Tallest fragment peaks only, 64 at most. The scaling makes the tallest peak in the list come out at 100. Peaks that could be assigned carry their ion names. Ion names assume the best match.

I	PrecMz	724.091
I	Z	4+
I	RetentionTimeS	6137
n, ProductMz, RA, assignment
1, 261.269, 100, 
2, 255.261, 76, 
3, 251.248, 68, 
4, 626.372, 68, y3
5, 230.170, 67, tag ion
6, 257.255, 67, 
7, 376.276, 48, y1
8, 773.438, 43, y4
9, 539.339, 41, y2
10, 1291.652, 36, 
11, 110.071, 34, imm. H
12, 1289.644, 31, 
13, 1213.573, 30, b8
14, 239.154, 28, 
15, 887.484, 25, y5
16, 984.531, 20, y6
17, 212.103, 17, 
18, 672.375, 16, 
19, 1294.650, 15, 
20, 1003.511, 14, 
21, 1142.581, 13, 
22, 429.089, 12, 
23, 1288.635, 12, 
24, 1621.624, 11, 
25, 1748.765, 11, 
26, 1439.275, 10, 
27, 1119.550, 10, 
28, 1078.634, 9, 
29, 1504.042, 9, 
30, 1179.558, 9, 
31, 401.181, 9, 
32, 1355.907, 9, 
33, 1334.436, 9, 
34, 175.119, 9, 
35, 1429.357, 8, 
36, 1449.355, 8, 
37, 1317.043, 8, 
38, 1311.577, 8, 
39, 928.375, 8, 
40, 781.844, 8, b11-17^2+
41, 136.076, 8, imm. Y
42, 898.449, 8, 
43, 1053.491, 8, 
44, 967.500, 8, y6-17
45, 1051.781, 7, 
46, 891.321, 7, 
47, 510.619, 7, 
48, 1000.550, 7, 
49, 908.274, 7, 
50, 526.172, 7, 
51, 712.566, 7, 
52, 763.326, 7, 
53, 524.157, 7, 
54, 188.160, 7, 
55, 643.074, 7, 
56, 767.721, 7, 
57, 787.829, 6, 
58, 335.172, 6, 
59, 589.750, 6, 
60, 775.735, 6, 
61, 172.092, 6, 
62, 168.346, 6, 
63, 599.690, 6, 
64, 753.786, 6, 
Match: [TMT6plex]-RTYGFEDDHNDENSPNFSYK[TMT6plex]
Estimated confidence: fairly confident, 90%
Modified residues: a TMT 6/10/11-plex tag on the N-terminus and a TMT 6/10/11-plex tag on K20
Theoretical neutral mass: 2892.3357 Da
Matched intensity: 33%
Backbone bonds with an ion: 7 of 19
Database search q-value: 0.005
Source protein: Reticulocalbin-3 (MGAL_10B092212B, A0A8B6GTW9)
Location: 163-182
Stretches of unproven order: R1-D8, H9-S14

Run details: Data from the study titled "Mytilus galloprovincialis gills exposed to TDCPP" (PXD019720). Species sampled: Mytilus galloprovincialis. Conditions of this sample: run type: fraction series; material: gills; mixed conditions: control, solvent control (acetone) and TDCPP 10 µg/L at 7 and 28 days; extract: high pH reversed-phase peptide fraction; fraction: fraction 3. The digesting enzyme was trypsin. Spectra from LTQ Orbitrap Elite.